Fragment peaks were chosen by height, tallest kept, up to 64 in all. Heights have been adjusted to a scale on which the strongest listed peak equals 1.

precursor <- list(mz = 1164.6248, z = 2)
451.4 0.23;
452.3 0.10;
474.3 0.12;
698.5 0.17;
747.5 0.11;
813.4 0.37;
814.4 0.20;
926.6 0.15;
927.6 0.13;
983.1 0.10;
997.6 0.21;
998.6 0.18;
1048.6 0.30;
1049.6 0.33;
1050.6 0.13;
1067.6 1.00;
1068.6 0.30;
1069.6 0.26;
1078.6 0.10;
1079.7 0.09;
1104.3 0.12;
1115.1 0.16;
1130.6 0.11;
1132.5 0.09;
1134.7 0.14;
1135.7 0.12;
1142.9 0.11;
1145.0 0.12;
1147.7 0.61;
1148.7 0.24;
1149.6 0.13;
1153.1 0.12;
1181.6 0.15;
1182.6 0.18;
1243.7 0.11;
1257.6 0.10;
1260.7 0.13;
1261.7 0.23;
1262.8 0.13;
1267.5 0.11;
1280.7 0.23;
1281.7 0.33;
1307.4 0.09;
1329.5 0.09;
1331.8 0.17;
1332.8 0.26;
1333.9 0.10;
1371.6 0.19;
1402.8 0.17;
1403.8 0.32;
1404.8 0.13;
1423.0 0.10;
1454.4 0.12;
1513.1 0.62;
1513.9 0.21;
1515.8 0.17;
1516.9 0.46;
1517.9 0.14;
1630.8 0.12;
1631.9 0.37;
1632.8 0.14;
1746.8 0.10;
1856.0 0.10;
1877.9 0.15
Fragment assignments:
* 474.3 = y4
* 747.5 = y7
* 1048.6 = y10
* 1147.7 = y11
* 1260.7 = y12
* 1331.8 = y13
* 1402.8 = y14
* 1515.8 = y15
* 1630.8 = y16
* 452.3 = b1
* 698.5 = b3
* 813.4 = b4
* 926.6 = b5
* 997.6 = b6
* 1181.6 = b8
* 1280.7 = b9
* 1243.7 = y12-NH3
* 814.4 = b4+i
* 1148.7 = y11+i
Call: [+304.2071]-FMDDIAALVSTIASDIVSR
Match probability: 0.99
PTMs: a TMTpro tag on the N-terminus
Elemental formula: C96[13C]7H171N23[15N]2O33S
Calculated mass: 2327.2367 Da
Intensity explained: 30%
Bonds covered: 10 of 18
Measured neutral mass: 2327.235 Da

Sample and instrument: Biological source: Homo sapiens. Experimental condition: strain: HEK293T; material: cultured cells; extract: AHA-labelled newly synthesized proteins, streptavidin enrichment. The proteins had been digested by trypsin. Precursors were fragmented using CID; instrument: Orbitrap Fusion Lumos. Fragment m/z values are accurate only to about 0.5.